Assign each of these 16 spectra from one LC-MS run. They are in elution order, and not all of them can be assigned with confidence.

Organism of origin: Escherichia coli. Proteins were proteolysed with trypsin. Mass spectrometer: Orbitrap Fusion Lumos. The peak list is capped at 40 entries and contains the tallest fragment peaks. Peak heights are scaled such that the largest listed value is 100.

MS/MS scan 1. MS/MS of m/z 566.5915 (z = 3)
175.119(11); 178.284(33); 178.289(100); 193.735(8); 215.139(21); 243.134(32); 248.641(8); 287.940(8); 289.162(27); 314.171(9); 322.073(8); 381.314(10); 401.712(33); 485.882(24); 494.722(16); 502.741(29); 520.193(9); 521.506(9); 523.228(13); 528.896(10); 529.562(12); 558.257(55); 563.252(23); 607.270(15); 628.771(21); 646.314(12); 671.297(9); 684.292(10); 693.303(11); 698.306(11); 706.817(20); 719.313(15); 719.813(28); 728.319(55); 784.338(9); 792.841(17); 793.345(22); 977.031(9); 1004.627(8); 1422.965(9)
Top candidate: IEAQMHGGGH[+15.9949]ERGM[+15.9949]R
Confidence: 50%
Close rivals: IEAQM[+15.9949]HGGGHERGM[+15.9949]R (confidence 30%)
The peaks do not settle the modification site.
Precursor neutral mass: 1696.753 Da
Matched peaks (top candidate):
- y13++, 728.319
- b2+, 243.134
- y13-NH3++, 719.813
- y13+++, 485.882
- y10++, 563.252
- y14++ isotope, 793.345
- y11++, 628.771
- a2+, 215.139
- y14++, 792.841
- y9++, 494.722
- y13-H2O++, 719.313
- y5-H2O+, 646.314
- b6-NH3+, 693.303
- y1+, 175.119
- y12-NH3++, 684.292
- y14+++, 528.896
- b3+, 314.171

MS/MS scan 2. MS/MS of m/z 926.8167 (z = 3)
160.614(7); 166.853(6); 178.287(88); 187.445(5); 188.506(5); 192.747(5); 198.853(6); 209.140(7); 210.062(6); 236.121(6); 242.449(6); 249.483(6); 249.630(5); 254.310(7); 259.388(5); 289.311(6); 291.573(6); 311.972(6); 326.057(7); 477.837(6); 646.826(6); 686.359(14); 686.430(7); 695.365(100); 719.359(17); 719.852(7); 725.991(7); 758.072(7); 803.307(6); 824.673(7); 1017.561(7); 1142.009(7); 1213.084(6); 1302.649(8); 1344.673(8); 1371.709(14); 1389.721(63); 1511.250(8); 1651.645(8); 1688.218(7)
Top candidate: no reliable match
Precursor neutral mass: 2777.428 Da

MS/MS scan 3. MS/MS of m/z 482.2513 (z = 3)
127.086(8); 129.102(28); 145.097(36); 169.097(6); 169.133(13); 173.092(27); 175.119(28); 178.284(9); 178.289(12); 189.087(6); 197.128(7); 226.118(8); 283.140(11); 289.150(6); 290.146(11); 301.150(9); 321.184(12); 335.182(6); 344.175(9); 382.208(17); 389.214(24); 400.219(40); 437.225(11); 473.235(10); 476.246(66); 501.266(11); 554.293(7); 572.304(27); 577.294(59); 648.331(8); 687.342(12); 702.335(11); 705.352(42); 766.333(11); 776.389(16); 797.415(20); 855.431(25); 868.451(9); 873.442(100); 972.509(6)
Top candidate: ATGDKVPAGATSVDR
Confidence: 99%
Calculated mass: 1443.7318 Da
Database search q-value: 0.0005
Precursor neutral mass: 1443.732 Da
Matched peaks:
- y9+, 873.442
- y4+, 476.246
- y5+, 577.294
- y7+, 705.352
- internal GDKV, 400.219
- a2+, 145.097
- y1+, 175.119
- b6+, 572.304
- b2+, 173.092
- y9-H2O+, 855.431
- y3+, 389.214
- b9+, 797.415
- y8+, 776.389
- internal VP-CO, 169.133
- y2+, 290.146
- y9++, 437.225
- b5+, 473.235
- y7-H2O++, 344.175
- internal GDK, 301.150
- b10+, 868.451
- y6+, 648.331
- internal PAG, 226.118
- b6-H2O+, 554.293
- internal VP, 197.128
- b7++, 335.182
- y5++, 289.150
- internal PA, 169.097
- internal TS, 189.087
- y10+, 972.509

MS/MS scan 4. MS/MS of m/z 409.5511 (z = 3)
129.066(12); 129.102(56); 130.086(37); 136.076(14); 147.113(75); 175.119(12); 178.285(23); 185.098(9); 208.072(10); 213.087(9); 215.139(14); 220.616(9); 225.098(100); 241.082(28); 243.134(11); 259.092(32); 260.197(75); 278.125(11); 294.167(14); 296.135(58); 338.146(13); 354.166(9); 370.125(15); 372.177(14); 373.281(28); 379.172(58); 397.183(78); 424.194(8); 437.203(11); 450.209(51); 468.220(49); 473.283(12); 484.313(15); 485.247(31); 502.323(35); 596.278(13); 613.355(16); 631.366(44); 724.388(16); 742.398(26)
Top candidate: SHATAQEEILK
Confidence: 99%
Calculated mass: 1225.6303 Da
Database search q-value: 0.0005
Precursor neutral mass: 1225.631 Da
Matched peaks:
- b2+, 225.098
- b4+, 397.183
- y2+, 260.197
- y1+, 147.113
- b3+, 296.135
- b4-H2O+, 379.172
- y1-H2O+, 129.102
- b5-H2O+, 450.209
- b5+, 468.220
- y5+, 631.366
- y1-NH3+, 130.086
- y4+, 502.323
- internal EE, 259.092
- y3+, 373.281
- internal EE-H2O, 241.082
- y6-NH3+, 742.398
- y5-H2O+, 613.355
- y4-H2O+, 484.313
- internal EEI, 372.177
- internal EI-CO, 215.139
- b6+, 596.278
- b3-H2O+, 278.125
- internal EI, 243.134
- internal EEI-H2O, 354.166

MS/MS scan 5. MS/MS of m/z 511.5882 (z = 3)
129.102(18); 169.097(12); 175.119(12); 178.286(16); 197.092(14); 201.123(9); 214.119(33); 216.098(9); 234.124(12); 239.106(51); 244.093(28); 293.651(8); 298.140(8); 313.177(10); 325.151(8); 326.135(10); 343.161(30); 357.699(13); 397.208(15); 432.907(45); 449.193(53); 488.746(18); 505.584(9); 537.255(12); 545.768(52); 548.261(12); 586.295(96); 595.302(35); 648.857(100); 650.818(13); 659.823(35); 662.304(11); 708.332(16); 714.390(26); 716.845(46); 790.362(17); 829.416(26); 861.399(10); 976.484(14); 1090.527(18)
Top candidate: no confident match
Precursor neutral mass: 1531.743 Da

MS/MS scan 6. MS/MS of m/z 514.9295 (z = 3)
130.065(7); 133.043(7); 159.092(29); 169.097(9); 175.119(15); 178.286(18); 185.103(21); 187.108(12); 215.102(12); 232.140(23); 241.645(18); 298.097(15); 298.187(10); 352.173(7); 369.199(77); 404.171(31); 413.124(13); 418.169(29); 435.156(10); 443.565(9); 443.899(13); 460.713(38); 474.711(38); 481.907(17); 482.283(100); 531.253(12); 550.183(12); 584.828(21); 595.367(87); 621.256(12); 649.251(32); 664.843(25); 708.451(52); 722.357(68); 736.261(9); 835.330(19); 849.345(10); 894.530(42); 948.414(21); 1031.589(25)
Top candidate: VDC[+57.0215]HHWLILHGR
Confidence: 99%
Calculated mass: 1541.7674 Da
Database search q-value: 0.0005
Precursor neutral mass: 1541.767 Da
Matched peaks:
- y4+, 482.283
- y5+, 595.367
- y3+, 369.199
- y11++, 722.357
- y6+, 708.451
- y7+, 894.530
- b7++, 474.711
- b5+, 649.251
- b6++, 418.169
- imm(W), 159.092
- y8+, 1031.589
- y10++, 664.843
- y2+, 232.140
- y9++, 584.828
- b7+, 948.414
- y3++, 185.103
- b6+, 835.330
- y4++, 241.645
- y11+++, 481.907
- y1+, 175.119
- internal C[+57.0215]H, 298.097
- y10+++ isotope, 443.899
- internal DC[+57.0215]H, 413.124
- b8++, 531.253
- a2+, 187.108
- internal DC[+57.0215]HH, 550.183
- a5+, 621.256
- b2+, 215.102
- internal C[+57.0215]HH, 435.156
- y5++, 298.187
- y10+++, 443.565
- imm(C(cam)), 133.043
- y3-NH3+, 352.173

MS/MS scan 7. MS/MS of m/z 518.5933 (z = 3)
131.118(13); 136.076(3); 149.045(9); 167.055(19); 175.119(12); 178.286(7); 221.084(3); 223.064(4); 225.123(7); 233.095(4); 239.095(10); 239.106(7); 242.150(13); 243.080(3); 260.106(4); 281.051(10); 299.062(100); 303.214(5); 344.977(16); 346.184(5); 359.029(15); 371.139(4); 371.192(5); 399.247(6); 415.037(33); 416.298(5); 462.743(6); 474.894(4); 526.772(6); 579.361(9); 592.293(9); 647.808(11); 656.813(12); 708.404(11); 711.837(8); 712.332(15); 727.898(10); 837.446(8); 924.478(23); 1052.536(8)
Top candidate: LQEMQSEEYLKR
Confidence: 99%
Calculated mass: 1552.7555 Da
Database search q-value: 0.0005
Precursor neutral mass: 1552.758 Da
Matched peaks:
- y7+, 924.478
- y11-NH3++, 712.332
- b2+, 242.150
- y1+, 175.119
- y10++, 656.813
- y5+, 708.404
- y10-H2O++, 647.808
- y9++, 592.293
- y4+, 579.361
- y8+, 1052.536
- y6+, 837.446
- y11-H2O++, 711.837
- b2-NH3+, 225.123
- y7++, 462.743
- y8++, 526.772
- y3+, 416.298
- b3+, 371.192
- y2+, 303.214
- imm(Y), 136.076

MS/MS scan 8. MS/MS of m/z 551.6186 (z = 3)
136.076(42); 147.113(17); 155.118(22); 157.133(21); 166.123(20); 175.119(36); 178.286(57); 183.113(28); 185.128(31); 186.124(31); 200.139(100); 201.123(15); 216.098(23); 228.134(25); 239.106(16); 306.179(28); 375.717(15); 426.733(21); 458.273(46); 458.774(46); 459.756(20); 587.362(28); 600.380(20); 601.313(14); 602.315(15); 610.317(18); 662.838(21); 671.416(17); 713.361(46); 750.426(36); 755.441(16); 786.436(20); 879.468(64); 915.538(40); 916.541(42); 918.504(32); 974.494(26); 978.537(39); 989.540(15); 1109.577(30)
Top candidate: NLTSQMVEYGQVKR
Confidence: 99%
Calculated mass: 1651.8352 Da
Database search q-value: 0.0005
Precursor neutral mass: 1651.834 Da
Matched peaks:
- a2+, 200.139
- y7+, 879.468
- y12++, 713.361
- imm(Y), 136.076
- y8+, 978.537
- y1+, 175.119
- y6+, 750.426
- y9+, 1109.577
- y5+, 587.362
- b2+, 228.134
- internal SQ, 216.098
- y11++, 662.838
- y10-H2O++, 610.317
- y6++, 375.717

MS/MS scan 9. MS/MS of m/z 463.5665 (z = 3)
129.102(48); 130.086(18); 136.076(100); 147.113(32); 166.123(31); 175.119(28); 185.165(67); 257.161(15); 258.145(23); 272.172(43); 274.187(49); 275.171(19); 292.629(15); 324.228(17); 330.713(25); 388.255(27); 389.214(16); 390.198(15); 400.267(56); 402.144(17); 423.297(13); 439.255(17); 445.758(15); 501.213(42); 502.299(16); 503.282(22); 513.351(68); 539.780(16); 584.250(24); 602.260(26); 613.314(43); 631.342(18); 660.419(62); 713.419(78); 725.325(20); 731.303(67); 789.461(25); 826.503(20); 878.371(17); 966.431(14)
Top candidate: YFREEFEAGIK
Confidence: 99%
Calculated mass: 1387.6772 Da
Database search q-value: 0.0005
Precursor neutral mass: 1387.678 Da
Matched peaks:
- imm(Y), 136.076
- y1-H2O+, 129.102
- y10++, 613.314
- y1+, 147.113
- y4+, 388.255
- b5+, 725.325
- y1-NH3+, 130.086
- y9++, 539.780

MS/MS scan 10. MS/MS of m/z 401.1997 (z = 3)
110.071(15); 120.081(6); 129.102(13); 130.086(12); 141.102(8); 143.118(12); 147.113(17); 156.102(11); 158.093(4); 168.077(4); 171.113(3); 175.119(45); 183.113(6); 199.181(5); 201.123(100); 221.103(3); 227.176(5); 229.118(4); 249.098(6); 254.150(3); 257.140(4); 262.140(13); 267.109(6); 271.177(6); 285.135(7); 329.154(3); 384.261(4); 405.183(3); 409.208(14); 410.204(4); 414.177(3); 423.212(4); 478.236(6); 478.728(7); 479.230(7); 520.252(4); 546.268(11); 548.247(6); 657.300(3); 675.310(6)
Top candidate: DIQGLEHFDK
Confidence: 99%
Calculated mass: 1200.5775 Da
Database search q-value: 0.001
Precursor neutral mass: 1200.577 Da
Matched peaks:
- a2+, 201.123
- y1+, 147.113
- imm(H), 110.071
- y3+, 409.208
- y1-H2O+, 129.102
- y2+, 262.140
- internal GL-CO, 143.118
- y1-NH3+, 130.086
- y4+, 546.268
- internal HF, 285.135
- y8-NH3++ isotope, 479.230
- y8-NH3++, 478.728
- internal EH-H2O, 249.098
- internal EH, 267.109
- imm(F), 120.081
- y8-H2O++, 478.236
- y5+, 675.310
- b2+, 229.118
- y7++, 423.212
- internal HF-CO, 257.140
- y5-H2O++, 329.154
- y5-H2O+, 657.300
- internal EHF, 414.177
- internal GL, 171.113

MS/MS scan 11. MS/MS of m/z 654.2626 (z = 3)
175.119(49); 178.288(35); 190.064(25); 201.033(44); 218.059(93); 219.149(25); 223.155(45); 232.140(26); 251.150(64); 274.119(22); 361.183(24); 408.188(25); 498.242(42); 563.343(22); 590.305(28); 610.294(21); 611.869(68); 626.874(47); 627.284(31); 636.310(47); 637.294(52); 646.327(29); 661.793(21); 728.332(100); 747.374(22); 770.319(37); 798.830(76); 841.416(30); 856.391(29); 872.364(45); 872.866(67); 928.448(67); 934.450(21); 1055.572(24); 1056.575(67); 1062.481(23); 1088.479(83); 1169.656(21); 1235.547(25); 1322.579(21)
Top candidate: GC[+57.0215]FGGC[+57.0215]SFC[+57.0215]SITEHEGR
Confidence: 99%
Calculated mass: 1959.7662 Da
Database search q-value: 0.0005
Precursor neutral mass: 1959.766 Da
Matched peaks:
- y6+, 728.332
- b2+, 218.059
- y9+, 1088.479
- y14++, 798.830
- y15++ isotope, 872.866
- y8+, 928.448
- y1+, 175.119
- y15++, 872.364
- y4+, 498.242
- y13++, 770.319
- y5+, 627.284
- y7+, 841.416
- y2+, 232.140
- a2+, 190.064
- y10+, 1235.547
- y3+, 361.183
- y11++, 661.793
- y11+, 1322.579

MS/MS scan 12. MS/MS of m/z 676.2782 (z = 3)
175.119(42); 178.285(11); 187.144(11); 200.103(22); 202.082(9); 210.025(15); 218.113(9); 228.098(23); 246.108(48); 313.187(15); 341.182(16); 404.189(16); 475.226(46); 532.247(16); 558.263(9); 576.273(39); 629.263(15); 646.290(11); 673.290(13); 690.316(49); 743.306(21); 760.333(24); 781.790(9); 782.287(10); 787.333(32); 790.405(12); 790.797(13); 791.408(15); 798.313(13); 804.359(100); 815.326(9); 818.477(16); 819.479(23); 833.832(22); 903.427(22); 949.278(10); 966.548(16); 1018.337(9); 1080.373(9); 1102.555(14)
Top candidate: no confident match
Precursor neutral mass: 2025.813 Da

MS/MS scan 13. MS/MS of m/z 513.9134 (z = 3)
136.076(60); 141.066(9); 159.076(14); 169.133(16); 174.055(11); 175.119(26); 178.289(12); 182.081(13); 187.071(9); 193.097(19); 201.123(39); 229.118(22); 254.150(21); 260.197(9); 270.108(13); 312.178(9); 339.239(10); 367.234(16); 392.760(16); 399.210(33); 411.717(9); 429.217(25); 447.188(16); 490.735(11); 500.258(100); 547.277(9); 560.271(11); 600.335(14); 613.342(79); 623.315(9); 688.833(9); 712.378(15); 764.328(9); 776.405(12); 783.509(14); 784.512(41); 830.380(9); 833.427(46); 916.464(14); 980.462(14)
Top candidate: none found
Precursor neutral mass: 1538.718 Da

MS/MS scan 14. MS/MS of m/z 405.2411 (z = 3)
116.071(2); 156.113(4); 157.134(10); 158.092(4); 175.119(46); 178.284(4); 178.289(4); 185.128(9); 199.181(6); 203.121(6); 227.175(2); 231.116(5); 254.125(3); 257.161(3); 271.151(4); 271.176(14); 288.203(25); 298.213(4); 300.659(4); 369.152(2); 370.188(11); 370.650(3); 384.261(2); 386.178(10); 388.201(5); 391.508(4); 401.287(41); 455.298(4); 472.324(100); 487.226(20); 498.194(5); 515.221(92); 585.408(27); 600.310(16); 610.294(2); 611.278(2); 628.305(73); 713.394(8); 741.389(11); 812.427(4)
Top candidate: unknown
Precursor neutral mass: 1212.701 Da
Several fragments fit a peptide of similar m/z: NRDELLALIR [z=3] - y1+ 175.119, b2+ 271.151, y2+ 288.203, b3+ 386.178, y3+ 401.287, y4+ 472.324, b4+ 515.221, y5+ 585.408, b5+ 628.305, b6+ 741.389, b7+ 812.427

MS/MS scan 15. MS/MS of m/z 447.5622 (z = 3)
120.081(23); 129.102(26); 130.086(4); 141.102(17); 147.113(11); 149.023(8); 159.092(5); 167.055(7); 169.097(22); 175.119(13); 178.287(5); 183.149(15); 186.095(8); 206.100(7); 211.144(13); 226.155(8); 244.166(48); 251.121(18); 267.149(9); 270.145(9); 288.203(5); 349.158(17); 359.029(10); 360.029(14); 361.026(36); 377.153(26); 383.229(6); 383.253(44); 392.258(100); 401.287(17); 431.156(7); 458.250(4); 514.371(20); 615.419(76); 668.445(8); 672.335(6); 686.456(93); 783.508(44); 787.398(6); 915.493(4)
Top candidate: MFFKEDWIPK
Confidence: 90%
Calculated mass: 1339.6635 Da
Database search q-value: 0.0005
Precursor neutral mass: 1339.665 Da
Matched peaks:
- y2+, 244.166
- y1-H2O+, 129.102
- imm(F), 120.081
- a2+, 251.121
- y1+, 147.113
- y2-H2O+, 226.155
- y6+, 787.398
- imm(W), 159.092
- y7++, 458.250
- y7+, 915.493
- y1-NH3+, 130.086

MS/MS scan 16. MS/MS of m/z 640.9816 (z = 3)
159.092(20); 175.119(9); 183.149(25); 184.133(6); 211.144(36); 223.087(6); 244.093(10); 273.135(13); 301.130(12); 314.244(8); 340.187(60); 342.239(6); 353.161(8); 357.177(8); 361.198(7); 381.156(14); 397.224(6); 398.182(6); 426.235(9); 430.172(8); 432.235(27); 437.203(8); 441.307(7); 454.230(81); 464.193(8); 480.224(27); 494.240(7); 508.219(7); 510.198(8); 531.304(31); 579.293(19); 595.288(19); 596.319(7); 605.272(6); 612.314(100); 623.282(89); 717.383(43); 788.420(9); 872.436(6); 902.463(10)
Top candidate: none found
Precursor neutral mass: 1919.923 Da